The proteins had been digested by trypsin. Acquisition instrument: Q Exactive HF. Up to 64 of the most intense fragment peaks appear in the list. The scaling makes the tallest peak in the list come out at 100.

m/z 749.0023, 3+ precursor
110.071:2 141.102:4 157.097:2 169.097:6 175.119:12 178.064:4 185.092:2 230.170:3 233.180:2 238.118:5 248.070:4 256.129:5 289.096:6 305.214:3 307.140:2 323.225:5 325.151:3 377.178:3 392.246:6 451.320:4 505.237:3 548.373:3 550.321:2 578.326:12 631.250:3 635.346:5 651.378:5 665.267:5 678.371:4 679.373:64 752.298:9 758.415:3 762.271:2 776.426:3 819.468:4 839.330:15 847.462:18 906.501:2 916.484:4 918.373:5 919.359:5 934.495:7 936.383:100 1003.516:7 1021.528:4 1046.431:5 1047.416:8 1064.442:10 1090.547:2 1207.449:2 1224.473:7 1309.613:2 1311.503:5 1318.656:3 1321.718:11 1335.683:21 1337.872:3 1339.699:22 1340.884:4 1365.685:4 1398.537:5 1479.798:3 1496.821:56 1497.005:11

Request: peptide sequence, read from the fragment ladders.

Precursor m/z 749.0023 at 3+ works out to 2243.985 Da neutral mass.

y series (read from the C-terminus; start 19.018, water plus a proton):
y1 175.119: +156.101 = R
y3 377.178: +202.059 = a gap that may be A + M, or D + S (this step gives no order)
y4 505.237: +128.059 = Q
y5 665.267: +160.030 = C(+57.02)
y6 752.298: +87.031 = S
y7 839.330: +87.032 = S
y8 936.383: +97.053 = P
y9 1064.442: +128.059 = Q
y10 1224.473: +160.031 = C(+57.02)
y11 1311.503: +87.030 = S
y12 1398.537: +87.034 = S
Taking the last y ion from MH+ leaves 846.46 = a gap (residues unknown)

Stepping through the b ions from the N-terminus, beginning from a proton (1.007):
b1 392.246: +391.239 = S with the terminal +304.21
b2 578.326: +186.080 = W
b3 679.373: +101.047 = T
b4 776.426: +97.053 = P
b5 847.462: +71.036 = A
b6 934.495: +87.033 = S
b7 1021.528: +87.033 = S
b9 1309.613: +288.085 = a gap that may be C(+57.02) + Q (this step gives no order)

Together the steps give [+304.2071]-SWTPASSC[+57.0215]QPSSC[+57.0215]Q{202.059}R, with each open stretch written as its mass.

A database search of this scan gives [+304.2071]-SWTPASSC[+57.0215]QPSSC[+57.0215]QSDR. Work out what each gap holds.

202.059 = SD (calculated 202.059)
Calculated mass 2243.986 Da; observed 2243.985 Da.

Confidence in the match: very high, 99%
Matched peaks: internal-PA-CO = 141.102, internal-PS-CO = 157.097, internal-PA = 169.097, y1 = 175.119, internal-PS = 185.092, internal-PAS-H2O = 238.118, internal-SC[+57.0215] = 248.070, internal-PAS = 256.129, internal-C[+57.0215]Q = 289.096, intact tag = 305.214, y3 = 377.178, b1 = 392.246, y4 = 505.237, b2 = 578.326, internal-PASSC[+57.0215]Q = 631.250, a3 = 651.378, y5 = 665.267, b3 = 679.373, y6 = 752.298, b4-H2O = 758.415, b4 = 776.426, a5 = 819.468, y7 = 839.330, b5 = 847.462, a6 = 906.501, b6-H2O = 916.484, y8-H2O = 918.373, y8-NH3 = 919.359, b6 = 934.495, y8 = 936.383, b7-H2O = 1003.516, b7 = 1021.528, y9-H2O = 1046.431, y9-NH3 = 1047.416, y9 = 1064.442, y10-NH3 = 1207.449, y10 = 1224.473, b9 = 1309.613, y11 = 1311.503, y12 = 1398.537